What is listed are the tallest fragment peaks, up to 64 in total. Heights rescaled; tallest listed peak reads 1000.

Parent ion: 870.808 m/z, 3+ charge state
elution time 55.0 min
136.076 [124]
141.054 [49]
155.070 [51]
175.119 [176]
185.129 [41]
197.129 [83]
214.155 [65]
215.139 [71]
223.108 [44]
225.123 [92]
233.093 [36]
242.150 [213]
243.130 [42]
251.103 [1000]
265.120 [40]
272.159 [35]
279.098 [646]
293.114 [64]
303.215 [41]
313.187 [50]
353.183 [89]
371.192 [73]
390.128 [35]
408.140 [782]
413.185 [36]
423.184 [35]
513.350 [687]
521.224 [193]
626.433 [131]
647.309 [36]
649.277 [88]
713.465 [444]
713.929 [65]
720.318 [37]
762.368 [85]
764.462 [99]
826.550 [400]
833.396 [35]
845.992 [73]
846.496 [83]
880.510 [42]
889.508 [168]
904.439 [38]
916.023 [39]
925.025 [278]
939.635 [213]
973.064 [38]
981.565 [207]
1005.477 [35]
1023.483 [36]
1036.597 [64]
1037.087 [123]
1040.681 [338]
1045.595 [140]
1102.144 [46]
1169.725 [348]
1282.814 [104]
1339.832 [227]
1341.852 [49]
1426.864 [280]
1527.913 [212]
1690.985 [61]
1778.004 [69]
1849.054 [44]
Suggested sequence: DYELQLASYTSGLETLLSIPIKR
Assignment confidence: high
Close rivals: none in contention
Modifications: none
Calculated mass: 2609.3952 Da
Share of listed intensity explained: 94%
From protein: Desmoplakin (DSP, E1BKT9)
Taxon: Bos taurus
Matched peaks: 136.076 = Y immonium | 175.119 = y1 | 185.129 = int(LA) | 197.129 = int(TL-18) | 214.155 = int(LQ-28) | 215.139 = int(TL) | 242.150 = int(LQ) | 251.103 = a2 | 265.120 = int(YT) | 272.159 = int(LAS) | 279.098 = b2 | 293.114 = int(YE) | 303.215 = y2 | 313.187 = int(QLA) | 353.183 = int(ELQ-18) | 371.192 = int(ELQ) | 390.128 = b3-18 | 408.140 = b3 | 513.350 = y4 | 521.224 = b4 | 626.433 = y5 | 649.277 = b5 | 713.465 = y6 | 713.929 = y13^2+ | 762.368 = b6 | 764.462 = y14^2+ | 826.550 = y7 | 833.396 = b7 | 845.992 = y15^2+ | 846.496 = y15^2+ 13C | 880.510 = y16-18^2+ | 889.508 = y16^2+ | 916.023 = y17-18^2+ | 925.025 = y17^2+ | 939.635 = y8 | 973.064 = y18-17^2+ | 981.565 = y18^2+ | 1036.597 = y19-18^2+ | 1037.087 = y19-17^2+ | 1040.681 = y9 | 1045.595 = y19^2+ | 1102.144 = y20^2+ | 1169.725 = y10 | 1282.814 = y11 | 1339.832 = y12 | 1426.864 = y13 | 1527.913 = y14 | 1690.985 = y15 | 1778.004 = y16 | 1849.054 = y17

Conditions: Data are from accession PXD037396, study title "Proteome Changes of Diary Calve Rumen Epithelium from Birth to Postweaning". The sample derives from Bos taurus. The sample: strain: Holstein; material: rumen epithelium. Proteolysis: trypsin. Acquisition details: instrument Q Exactive HF, fragmentation HCD.